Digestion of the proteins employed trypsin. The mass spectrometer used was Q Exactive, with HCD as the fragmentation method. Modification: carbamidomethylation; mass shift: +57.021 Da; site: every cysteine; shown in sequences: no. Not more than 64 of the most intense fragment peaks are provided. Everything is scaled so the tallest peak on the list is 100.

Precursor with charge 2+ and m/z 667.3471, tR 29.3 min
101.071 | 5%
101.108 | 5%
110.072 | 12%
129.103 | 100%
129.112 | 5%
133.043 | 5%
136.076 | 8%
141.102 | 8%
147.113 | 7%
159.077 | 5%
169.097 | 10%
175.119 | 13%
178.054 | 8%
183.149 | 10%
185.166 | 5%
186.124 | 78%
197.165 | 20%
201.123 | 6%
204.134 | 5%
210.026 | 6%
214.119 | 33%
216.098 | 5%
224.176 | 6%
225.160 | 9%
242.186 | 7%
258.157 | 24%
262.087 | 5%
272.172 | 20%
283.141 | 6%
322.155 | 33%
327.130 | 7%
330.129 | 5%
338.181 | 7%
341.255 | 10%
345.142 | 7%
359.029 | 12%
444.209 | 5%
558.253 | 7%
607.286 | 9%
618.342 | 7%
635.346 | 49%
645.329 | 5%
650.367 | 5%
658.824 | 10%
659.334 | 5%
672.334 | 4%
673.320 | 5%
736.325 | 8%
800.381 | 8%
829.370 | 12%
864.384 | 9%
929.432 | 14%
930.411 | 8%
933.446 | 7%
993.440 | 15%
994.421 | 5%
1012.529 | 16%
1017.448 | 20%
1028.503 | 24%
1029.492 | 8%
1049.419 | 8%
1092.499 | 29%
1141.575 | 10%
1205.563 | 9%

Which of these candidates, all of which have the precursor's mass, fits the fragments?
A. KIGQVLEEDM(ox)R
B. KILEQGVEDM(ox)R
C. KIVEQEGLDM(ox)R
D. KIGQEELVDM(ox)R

Option C.

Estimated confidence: 99%
Peak assignments:
ion	m/z
Q immonium	101.07
a1	101.11
R immonium	129.11
y1	175.12
b2-H2O	224.18
b2-NH3	225.16
b2	242.19
y2-CH4SO	258.16
y2	322.16
b3	341.26
y5	607.29
precursor-CH4SO++	635.35
precursor-NH3++	658.82
y6-CH4SO	672.33
y6	736.33
y7	864.38
y8-CH4SO	929.43
y8	993.44
b9	1012.53
y9-CH4SO	1028.50
y9	1092.50
b10-H2O	1141.58
y10	1205.56